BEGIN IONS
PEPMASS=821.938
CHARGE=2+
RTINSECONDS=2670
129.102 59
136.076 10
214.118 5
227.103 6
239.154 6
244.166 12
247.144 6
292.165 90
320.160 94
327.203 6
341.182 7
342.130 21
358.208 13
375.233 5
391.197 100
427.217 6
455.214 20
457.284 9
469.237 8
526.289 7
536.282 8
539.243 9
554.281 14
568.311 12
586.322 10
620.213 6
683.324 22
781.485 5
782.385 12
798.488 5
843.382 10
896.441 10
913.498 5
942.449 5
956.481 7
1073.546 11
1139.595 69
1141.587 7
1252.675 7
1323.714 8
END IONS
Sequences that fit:
1. (+57.02)-VYALPEDLVEVNPK | 0.70
Fragment ions: {"129.10": "a1", "136.08": "imm. Y", "214.12": "internal-VN", "227.10": "internal-PE", "244.17": "y2", "292.17": "a2", "320.16": "b2", "341.18": "y3-NH3", "342.13": "internal-PED", "358.21": "y3", "391.20": "b3", "455.21": "internal-LPED", "554.28": "internal-PEDLV", "568.31": "y5-H2O", "586.32": "y5", "683.32": "internal-PEDLVE", "913.50": "y8", "1139.60": "y10", "1252.68": "y11", "1323.71": "y12"}

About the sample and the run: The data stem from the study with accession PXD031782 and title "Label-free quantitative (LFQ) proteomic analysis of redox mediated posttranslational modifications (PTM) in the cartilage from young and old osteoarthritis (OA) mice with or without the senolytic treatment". Derived from Mus musculus. Experimental condition: strain: C57BL/6; material: knee joint cartilage; health: osteoarthritis (anterior cruciate ligament transection). The sample was digested using trypsin. MS used: Q Exactive HF.